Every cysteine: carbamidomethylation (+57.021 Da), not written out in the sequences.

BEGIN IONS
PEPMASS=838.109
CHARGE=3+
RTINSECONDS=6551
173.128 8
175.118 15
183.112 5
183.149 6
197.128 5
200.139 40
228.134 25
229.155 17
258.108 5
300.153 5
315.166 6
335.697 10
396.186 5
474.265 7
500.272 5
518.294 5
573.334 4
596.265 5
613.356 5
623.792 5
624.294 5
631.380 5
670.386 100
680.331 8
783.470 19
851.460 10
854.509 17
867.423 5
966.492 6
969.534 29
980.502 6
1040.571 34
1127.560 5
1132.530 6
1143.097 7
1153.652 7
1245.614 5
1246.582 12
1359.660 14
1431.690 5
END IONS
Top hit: NLSSTDELKEELIADALPVLADR
Reliability: confident
Modifications: none; Molecular formula: C108H182N28O40; Monoisotopic mass: 2511.3068 Da; Explained intensity: 78%; Measured neutral mass: 2511.305 Da; Order not shown by the fragments: N1-L2, S4-E11, L20-D22
Labelled peaks:
y1	175.12
int(PV)	197.13
a2	200.14
b2	228.13
int(ADA)	258.11
int(IAD)	300.15
b3	315.17
y6^2+	335.70
y4	474.27
int(ELKE)	500.27
y5	573.33
b11^2+	623.79
b11^2+ isotope	624.29
y6	670.39
b12^2+	680.33
y7	783.47
y8	854.51
y9	969.53
y10	1040.57
y21^2+	1143.10
y11	1153.65
b11	1246.58
b12	1359.66

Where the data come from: The sample was taken from Homo sapiens. Hair shafts from four body sites of subjects were analysed by label-free shotgun proteomics to test whether protein profiles and genetically variant peptides depend on anatomic site. The aim is forensic identification of individuals and of the site of origin of hair. Hair shafts were rinsed and heated overnight in sodium dodecanoate buffer with dithioerythritol, alkylated with iodoacetamide, and detergent was removed by ethyl acetate extraction; trypsin digestion; nanoLC-MS/MS on a Q Exactive Orbitrap. Peptides were generated by digestion with trypsin. Instrument: Q Exactive (fragmentation by HCD).